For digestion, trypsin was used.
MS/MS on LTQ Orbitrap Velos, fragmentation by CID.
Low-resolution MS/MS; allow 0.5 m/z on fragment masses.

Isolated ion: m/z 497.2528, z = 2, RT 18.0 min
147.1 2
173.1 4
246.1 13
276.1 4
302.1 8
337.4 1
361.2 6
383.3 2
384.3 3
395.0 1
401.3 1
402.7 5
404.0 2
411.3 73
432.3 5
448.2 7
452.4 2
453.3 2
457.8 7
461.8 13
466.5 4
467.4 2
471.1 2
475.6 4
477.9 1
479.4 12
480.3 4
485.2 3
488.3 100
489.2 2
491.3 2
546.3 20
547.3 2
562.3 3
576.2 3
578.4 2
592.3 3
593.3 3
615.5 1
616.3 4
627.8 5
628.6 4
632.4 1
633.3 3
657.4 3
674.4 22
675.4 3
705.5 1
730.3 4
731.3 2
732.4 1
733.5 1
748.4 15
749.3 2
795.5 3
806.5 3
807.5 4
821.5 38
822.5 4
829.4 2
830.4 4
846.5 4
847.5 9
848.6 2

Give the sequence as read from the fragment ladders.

The precursor sits at m/z 497.2528 with charge 2+, so the neutral mass is 992.491 Da.

y series | from C-terminus | start H2O + H+ (19.018):
y1 147.1: +128.1 = K/Q
y2 246.1: +99.0 = V
y3 361.2: +115.1 = D
y4 432.3: +71.1 = A
y5 546.3: +114.0 = N
y6 674.4: +128.1 = K/Q
y7 821.5: +147.1 = F
MH+ exceeds the last y ion by 172.0, corresponding to a gap that may be A + T, or D + G (this step gives no order)

b series, reading in from the N-terminus, initial value a proton (1.007):
b2 173.1: +172.1 = a gap that may be A + T, or D + G (this step gives no order)
b4 448.2: +275.1 = a gap that may be C(+71.04) + T, or F + K/Q, or K/Q + M(+15.99) (this step gives no order)
b5 562.3: +114.1 = N
b6 633.3: +71.0 = A
b7 748.4: +115.1 = D
b8 847.5: +99.1 = V
Taking water and the last b ion from MH+ leaves 128.0 = K/Q

These steps get as far as [172.1 Da]F(K/Q)NADV(K/Q), leaving the gaps open.

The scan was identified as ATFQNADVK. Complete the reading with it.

The gap of 172.1 is AT, calculated 172.085.
Peptide mass: 992.493 Da (calculated).

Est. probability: 99%
Assignments: 147.1: y1 | 173.1: b2 | 246.1: y2 | 302.1: b3-H2O | 361.2: y3 | 411.3: y7++ | 432.3: y4 | 448.2: b4 | 461.8: y8++ | 488.3: precursor-H2O++ | 546.3: y5 | 547.3: y5 isotope | 562.3: b5 | 616.3: b6-NH3 | 633.3: b6 | 657.4: y6-NH3 | 674.4: y6 | 675.4: y6 isotope | 730.3: b7-H2O | 748.4: b7 | 749.3: b7 isotope | 821.5: y7 | 822.5: y7 isotope | 829.4: b8-H2O | 830.4: b8-NH3 | 847.5: b8 | 848.6: b8 isotope